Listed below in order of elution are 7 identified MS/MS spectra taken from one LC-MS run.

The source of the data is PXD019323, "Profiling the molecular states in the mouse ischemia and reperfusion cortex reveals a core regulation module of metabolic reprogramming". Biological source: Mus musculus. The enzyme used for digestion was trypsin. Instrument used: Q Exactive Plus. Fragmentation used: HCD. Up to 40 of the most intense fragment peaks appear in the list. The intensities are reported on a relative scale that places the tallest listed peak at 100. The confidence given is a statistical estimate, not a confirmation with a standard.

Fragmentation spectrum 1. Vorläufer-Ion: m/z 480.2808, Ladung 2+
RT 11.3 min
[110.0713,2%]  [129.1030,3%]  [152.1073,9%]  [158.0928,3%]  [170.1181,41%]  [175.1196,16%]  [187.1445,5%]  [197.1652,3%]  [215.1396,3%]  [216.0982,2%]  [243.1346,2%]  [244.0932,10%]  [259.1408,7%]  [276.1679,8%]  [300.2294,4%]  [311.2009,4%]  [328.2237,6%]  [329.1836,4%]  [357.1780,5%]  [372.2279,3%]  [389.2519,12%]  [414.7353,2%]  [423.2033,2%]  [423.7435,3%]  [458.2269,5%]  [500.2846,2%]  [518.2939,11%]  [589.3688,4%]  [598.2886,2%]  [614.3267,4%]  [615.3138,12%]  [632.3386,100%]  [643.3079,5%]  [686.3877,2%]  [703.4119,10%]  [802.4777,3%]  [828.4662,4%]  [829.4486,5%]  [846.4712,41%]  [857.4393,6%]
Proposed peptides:
1. LK[hydroxyisobutyryl]NEITR 0.90
Formula: C41H74N12O14; Monoisotopic mass: 958.5447 Da; Share of listed intensity explained: 75%; Protein match: Cullin-associated NEDD8-dissociated protein 1 (Cand1, Q6ZQ38); Neutral mass: 958.547 Da; Stretches of unproven order: none
Ions assigned:
[110.0713,2%][?]  [129.1030,3%][?]  [152.1073,9%][?]  [158.0928,3%][y1-NH3]  [170.1181,41%][?]  [175.1196,16%][y1]  [187.1445,5%][int(IT-CO)]  [197.1652,3%][?]  [215.1396,3%][int(IT)]  [216.0982,2%][int(NE-CO)]  [243.1346,2%][int(EI)]  [244.0932,10%][int(NE)]  [259.1408,7%][y2-NH3]  [276.1679,8%][y2]  [300.2294,4%][a2]  [311.2009,4%][b2-NH3]  [328.2237,6%][b2]  [329.1836,4%][int(K[hydroxyisobutyryl]N)]  [357.1780,5%][int(NEI)]  [372.2279,3%][y3-NH3]  [389.2519,12%][y3]  [414.7353,2%][y6-H2O++]  [423.2033,2%][?]  [423.7435,3%][y6++]  [458.2269,5%][int(K[hydroxyisobutyryl]NE)]  [500.2846,2%][y4-H2O]  [518.2939,11%][y4]  [589.3688,4%][?]  [598.2886,2%][?]  [614.3267,4%][y5-H2O]  [615.3138,12%][y5-NH3]  [632.3386,100%][y5]  [643.3079,5%][?]  [686.3877,2%][?]  [703.4119,10%][?]  [802.4777,3%][?]  [828.4662,4%][y6-H2O]  [829.4486,5%][y6-NH3]  [846.4712,41%][y6]  [857.4393,6%][?]

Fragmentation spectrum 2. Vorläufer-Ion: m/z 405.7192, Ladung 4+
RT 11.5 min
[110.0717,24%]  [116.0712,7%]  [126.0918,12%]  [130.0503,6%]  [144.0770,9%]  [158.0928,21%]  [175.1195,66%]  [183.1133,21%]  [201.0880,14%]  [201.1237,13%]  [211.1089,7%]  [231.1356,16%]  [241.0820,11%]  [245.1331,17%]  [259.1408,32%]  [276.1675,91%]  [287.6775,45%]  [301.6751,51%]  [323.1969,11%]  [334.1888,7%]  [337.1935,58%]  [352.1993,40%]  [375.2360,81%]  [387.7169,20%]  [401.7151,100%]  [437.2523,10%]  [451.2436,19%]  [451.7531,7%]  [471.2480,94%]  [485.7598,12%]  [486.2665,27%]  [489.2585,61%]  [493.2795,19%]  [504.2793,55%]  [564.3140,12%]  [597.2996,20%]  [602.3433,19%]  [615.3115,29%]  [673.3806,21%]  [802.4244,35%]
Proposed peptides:
1. HK[hydroxyisobutyryl]HIAEVSQEVTR 0.90
Formula: C69H114N22O23; Monoisotopic mass: 1618.8427 Da; Share of listed intensity explained: 81%; Protein match: Syntaxin-binding protein 1 (Stxbp1, O08599); Neutral mass: 1618.848 Da; Stretches of unproven order: H1-K2, V7-Q9
Ions assigned:
[110.0717,24%][immonium H]  [116.0712,7%][?]  [126.0918,12%][?]  [130.0503,6%][?]  [144.0770,9%][?]  [158.0928,21%][y1-NH3]  [175.1195,66%][y1]  [183.1133,21%][int(VT-H2O)]  [201.0880,14%][int(AE)]  [201.1237,13%][int(VT)]  [211.1089,7%][?]  [231.1356,16%][?]  [241.0820,11%][?]  [245.1331,17%][b3++]  [259.1408,32%][y2-NH3]  [276.1675,91%][y2]  [287.6775,45%][?]  [301.6751,51%][b4++]  [323.1969,11%][?]  [334.1888,7%][b2-H2O]  [337.1935,58%][b5++]  [352.1993,40%][b2]  [375.2360,81%][y3]  [387.7169,20%][?]  [401.7151,100%][b6++]  [437.2523,10%][?]  [451.2436,19%][?]  [451.7531,7%][?]  [471.2480,94%][b3-H2O]  [485.7598,12%][b8-H2O++]  [486.2665,27%][y4-H2O]  [489.2585,61%][b3]  [493.2795,19%][?]  [504.2793,55%][y4]  [564.3140,12%][?]  [597.2996,20%][?]  [602.3433,19%][b4]  [615.3115,29%][y5-NH3]  [673.3806,21%][b5]  [802.4244,35%][b6]

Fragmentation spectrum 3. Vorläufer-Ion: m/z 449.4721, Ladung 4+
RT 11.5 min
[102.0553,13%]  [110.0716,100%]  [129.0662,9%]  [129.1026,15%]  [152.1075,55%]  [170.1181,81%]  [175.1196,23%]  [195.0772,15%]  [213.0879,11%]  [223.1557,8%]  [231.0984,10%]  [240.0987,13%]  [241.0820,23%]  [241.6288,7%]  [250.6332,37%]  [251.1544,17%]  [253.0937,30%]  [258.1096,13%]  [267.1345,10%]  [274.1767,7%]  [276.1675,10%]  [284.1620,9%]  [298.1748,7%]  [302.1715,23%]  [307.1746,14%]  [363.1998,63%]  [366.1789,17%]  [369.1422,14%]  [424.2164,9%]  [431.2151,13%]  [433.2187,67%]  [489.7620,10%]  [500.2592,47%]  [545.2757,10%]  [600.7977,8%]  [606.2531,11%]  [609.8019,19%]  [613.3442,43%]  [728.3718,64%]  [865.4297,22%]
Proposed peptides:
1. SK[hydroxyisobutyryl]EEQELHDIHSTR 0.90
Formula: C74H119N23O29; Monoisotopic mass: 1793.8544 Da; Share of listed intensity explained: 70%; Protein match: Neuronal membrane glycoprotein M6-a (Gpm6a, P35802); Neutral mass: 1793.859 Da; Stretches of unproven order: S1-K2, E4-E6
Ions assigned:
[102.0553,13%][immonium E]  [110.0716,100%][immonium H]  [129.0662,9%][?]  [129.1026,15%][?]  [152.1075,55%][?]  [170.1181,81%][?]  [175.1196,23%][y1]  [195.0772,15%][?]  [213.0879,11%][?]  [223.1557,8%][?]  [231.0984,10%][?]  [240.0987,13%][int(EQ-H2O)]  [241.0820,23%][?]  [241.6288,7%][y4-H2O++]  [250.6332,37%][y4++]  [251.1544,17%][?]  [253.0937,30%][int(HD)]  [258.1096,13%][int(EQ)]  [267.1345,10%][?]  [274.1767,7%][a2]  [276.1675,10%][y2]  [284.1620,9%][b2-H2O]  [298.1748,7%][?]  [302.1715,23%][b2]  [307.1746,14%][y5++]  [363.1998,63%][y3]  [366.1789,17%][int(LHD)]  [369.1422,14%][?]  [424.2164,9%][y7-H2O++]  [431.2151,13%][b3]  [433.2187,67%][y7++]  [489.7620,10%][y8++]  [500.2592,47%][y4]  [545.2757,10%][y9-H2O++]  [600.7977,8%][?]  [606.2531,11%][?]  [609.8019,19%][y10-NH3++]  [613.3442,43%][y5]  [728.3718,64%][y6]  [865.4297,22%][y7]

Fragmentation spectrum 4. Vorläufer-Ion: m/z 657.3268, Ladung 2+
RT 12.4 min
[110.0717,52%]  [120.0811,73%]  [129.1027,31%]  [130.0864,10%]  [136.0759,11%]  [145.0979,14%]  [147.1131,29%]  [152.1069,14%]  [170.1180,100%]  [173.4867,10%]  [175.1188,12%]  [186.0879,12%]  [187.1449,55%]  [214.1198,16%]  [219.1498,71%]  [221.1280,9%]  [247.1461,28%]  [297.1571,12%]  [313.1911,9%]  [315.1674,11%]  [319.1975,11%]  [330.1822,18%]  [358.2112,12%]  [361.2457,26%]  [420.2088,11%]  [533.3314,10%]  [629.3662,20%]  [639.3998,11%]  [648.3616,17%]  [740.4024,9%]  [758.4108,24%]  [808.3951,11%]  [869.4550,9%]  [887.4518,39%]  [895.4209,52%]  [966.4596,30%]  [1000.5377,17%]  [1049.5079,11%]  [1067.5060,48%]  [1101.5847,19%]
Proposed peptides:
1. VFTASC[Carbamidomethyl]DK[hydroxyisobutyryl]TAK 0.90
Formula: C56H92N14O20S; Monoisotopic mass: 1312.6333 Da; Share of listed intensity explained: 46%; Neutral mass: 1312.639 Da; Stretches of unproven order: V1-F2, T9-A10
Ions assigned:
[110.0717,52%][?]  [120.0811,73%][immonium F]  [129.1027,31%][y1-H2O]  [130.0864,10%][y1-NH3]  [136.0759,11%][?]  [145.0979,14%][?]  [147.1131,29%][y1]  [152.1069,14%][?]  [170.1180,100%][?]  [173.4867,10%][?]  [175.1188,12%][?]  [186.0879,12%][?]  [187.1449,55%][?]  [214.1198,16%][?]  [219.1498,71%][a2]  [221.1280,9%][?]  [247.1461,28%][b2]  [297.1571,12%][?]  [313.1911,9%][?]  [315.1674,11%][?]  [319.1975,11%][y3]  [330.1822,18%][b3-H2O]  [358.2112,12%][?]  [361.2457,26%][?]  [420.2088,11%][?]  [533.3314,10%][y4]  [629.3662,20%][?]  [639.3998,11%][?]  [648.3616,17%][y5]  [740.4024,9%][?]  [758.4108,24%][?]  [808.3951,11%][y6]  [869.4550,9%][?]  [887.4518,39%][?]  [895.4209,52%][y7]  [966.4596,30%][y8]  [1000.5377,17%][?]  [1049.5079,11%][y9-H2O]  [1067.5060,48%][y9]  [1101.5847,19%][?]

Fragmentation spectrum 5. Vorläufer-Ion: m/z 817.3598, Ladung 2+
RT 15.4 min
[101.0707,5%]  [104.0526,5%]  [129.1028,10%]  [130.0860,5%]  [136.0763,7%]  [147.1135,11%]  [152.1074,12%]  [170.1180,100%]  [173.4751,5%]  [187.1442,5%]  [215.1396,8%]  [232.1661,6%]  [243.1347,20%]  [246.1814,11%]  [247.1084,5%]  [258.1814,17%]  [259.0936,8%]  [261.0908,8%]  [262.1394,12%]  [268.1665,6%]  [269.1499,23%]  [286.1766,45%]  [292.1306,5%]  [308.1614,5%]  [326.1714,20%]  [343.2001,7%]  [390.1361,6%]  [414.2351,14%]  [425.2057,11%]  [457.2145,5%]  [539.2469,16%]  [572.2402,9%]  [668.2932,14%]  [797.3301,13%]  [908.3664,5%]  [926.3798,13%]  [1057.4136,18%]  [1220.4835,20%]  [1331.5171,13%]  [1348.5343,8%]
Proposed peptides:
1. AK[hydroxyisobutyryl]QYMEEENYDK 0.90
Formula: C70H104N16O27S; Monoisotopic mass: 1632.6978 Da; Share of listed intensity explained: 61%; Neutral mass: 1632.705 Da; Stretches of unproven order: A1-K2
Ions assigned:
[101.0707,5%][immonium Q]  [104.0526,5%][immonium M]  [129.1028,10%][y1-H2O]  [130.0860,5%][y1-NH3]  [136.0763,7%][immonium Y]  [147.1135,11%][y1]  [152.1074,12%][?]  [170.1180,100%][?]  [173.4751,5%][?]  [187.1442,5%][?]  [215.1396,8%][?]  [232.1661,6%][?]  [243.1347,20%][?]  [246.1814,11%][?]  [247.1084,5%][?]  [258.1814,17%][a2]  [259.0936,8%][int(EE)]  [261.0908,8%][int(ME)]  [262.1394,12%][y2]  [268.1665,6%][b2-H2O]  [269.1499,23%][b2-NH3]  [286.1766,45%][b2]  [292.1306,5%][int(QY)]  [308.1614,5%][?]  [326.1714,20%][?]  [343.2001,7%][int(K[hydroxyisobutyryl]Q)]  [390.1361,6%][int(MEE)]  [414.2351,14%][b3]  [425.2057,11%][y3]  [457.2145,5%][?]  [539.2469,16%][y4]  [572.2402,9%][?]  [668.2932,14%][y5]  [797.3301,13%][y6]  [908.3664,5%][y7-H2O]  [926.3798,13%][y7]  [1057.4136,18%][y8]  [1220.4835,20%][y9]  [1331.5171,13%][y10-NH3]  [1348.5343,8%][y10]

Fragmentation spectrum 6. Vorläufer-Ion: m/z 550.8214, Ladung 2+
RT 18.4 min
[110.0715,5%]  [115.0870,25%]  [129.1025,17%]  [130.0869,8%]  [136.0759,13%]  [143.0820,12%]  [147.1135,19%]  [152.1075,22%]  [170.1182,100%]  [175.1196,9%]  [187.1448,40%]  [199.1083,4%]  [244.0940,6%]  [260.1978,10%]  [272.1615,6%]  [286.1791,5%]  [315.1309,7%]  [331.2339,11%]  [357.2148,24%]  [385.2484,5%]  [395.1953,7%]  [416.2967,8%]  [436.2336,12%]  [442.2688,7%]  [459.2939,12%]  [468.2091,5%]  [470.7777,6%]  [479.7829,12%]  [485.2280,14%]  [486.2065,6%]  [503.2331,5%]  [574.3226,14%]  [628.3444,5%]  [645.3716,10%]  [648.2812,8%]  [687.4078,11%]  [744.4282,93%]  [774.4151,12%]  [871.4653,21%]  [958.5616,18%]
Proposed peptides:
1. AAK[hydroxyisobutyryl]GLDQALK 0.90
Formula: C48H85N13O16; Monoisotopic mass: 1099.6237 Da; Share of listed intensity explained: 51%; Protein match: Zinc finger C2HC domain-containing protein 1A (Zc2hc1a, Q8BJH1); Neutral mass: 1099.628 Da; Stretches of unproven order: none
Ions assigned:
[110.0715,5%][?]  [115.0870,25%][a2]  [129.1025,17%][y1-H2O]  [130.0869,8%][y1-NH3]  [136.0759,13%][?]  [143.0820,12%][b2]  [147.1135,19%][y1]  [152.1075,22%][?]  [170.1182,100%][?]  [175.1196,9%][?]  [187.1448,40%][?]  [199.1083,4%][?]  [244.0940,6%][int(DQ)]  [260.1978,10%][y2]  [272.1615,6%][int(K[hydroxyisobutyryl]G)]  [286.1791,5%][int(AK[hydroxyisobutyryl])]  [315.1309,7%][int(DQA)]  [331.2339,11%][y3]  [357.2148,24%][b3]  [385.2484,5%][int(K[hydroxyisobutyryl]GL)]  [395.1953,7%][?]  [416.2967,8%][?]  [436.2336,12%][?]  [442.2688,7%][y4-NH3]  [459.2939,12%][y4]  [468.2091,5%][?]  [470.7777,6%][y8-H2O++]  [479.7829,12%][y8++]  [485.2280,14%][?]  [486.2065,6%][?]  [503.2331,5%][?]  [574.3226,14%][y5]  [628.3444,5%][?]  [645.3716,10%][?]  [648.2812,8%][?]  [687.4078,11%][y6]  [744.4282,93%][y7]  [774.4151,12%][?]  [871.4653,21%][?]  [958.5616,18%][y8]

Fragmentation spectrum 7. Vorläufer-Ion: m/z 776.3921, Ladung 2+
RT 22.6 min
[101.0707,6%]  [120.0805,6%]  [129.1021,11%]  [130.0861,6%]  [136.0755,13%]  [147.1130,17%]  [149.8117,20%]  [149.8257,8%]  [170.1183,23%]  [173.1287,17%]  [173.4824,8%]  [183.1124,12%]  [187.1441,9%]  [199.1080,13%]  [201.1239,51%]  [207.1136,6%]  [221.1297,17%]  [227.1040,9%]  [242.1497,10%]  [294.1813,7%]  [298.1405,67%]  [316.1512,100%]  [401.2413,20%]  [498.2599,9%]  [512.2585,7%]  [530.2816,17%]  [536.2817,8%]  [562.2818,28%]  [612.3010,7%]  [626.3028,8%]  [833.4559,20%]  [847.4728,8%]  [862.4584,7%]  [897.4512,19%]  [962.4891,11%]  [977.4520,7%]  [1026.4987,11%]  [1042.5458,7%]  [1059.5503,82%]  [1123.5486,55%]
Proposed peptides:
1. LSDIPEGK[hydroxyisobutyryl]NM[Oxidation]AFK 0.90
Formula: C68H110N16O23S; Monoisotopic mass: 1550.7650 Da; Share of listed intensity explained: 76%; Protein match: Cytochrome b-c1 complex subunit Rieske, mitochondrial (Uqcrfs1, Q9CR68); Neutral mass: 1550.770 Da; Stretches of unproven order: L1-S2, G7-K8, M10-A11
Ions assigned:
[101.0707,6%][?]  [120.0805,6%][immonium F]  [129.1021,11%][y1-H2O]  [130.0861,6%][y1-NH3]  [136.0755,13%][?]  [147.1130,17%][y1]  [149.8117,20%][?]  [149.8257,8%][?]  [170.1183,23%][?]  [173.1287,17%][a2]  [173.4824,8%][?]  [183.1124,12%][b2-H2O]  [187.1441,9%][?]  [199.1080,13%][int(PE-CO)]  [201.1239,51%][b2]  [207.1136,6%][?]  [221.1297,17%][?]  [227.1040,9%][int(PE)]  [242.1497,10%][?]  [294.1813,7%][y2]  [298.1405,67%][b3-H2O]  [316.1512,100%][b3]  [401.2413,20%][?]  [498.2599,9%][int(PEGK[hydroxyisobutyryl])]  [512.2585,7%][y4]  [530.2816,17%][y9-CH4SO++]  [536.2817,8%][?]  [562.2818,28%][y9++]  [612.3010,7%][int(PEGK[hydroxyisobutyryl]N)]  [626.3028,8%][y5]  [833.4559,20%][y7-CH4SO]  [847.4728,8%][?]  [862.4584,7%][?]  [897.4512,19%][y7]  [962.4891,11%][?]  [977.4520,7%][?]  [1026.4987,11%][y8]  [1042.5458,7%][?]  [1059.5503,82%][y9-CH4SO]  [1123.5486,55%][y9]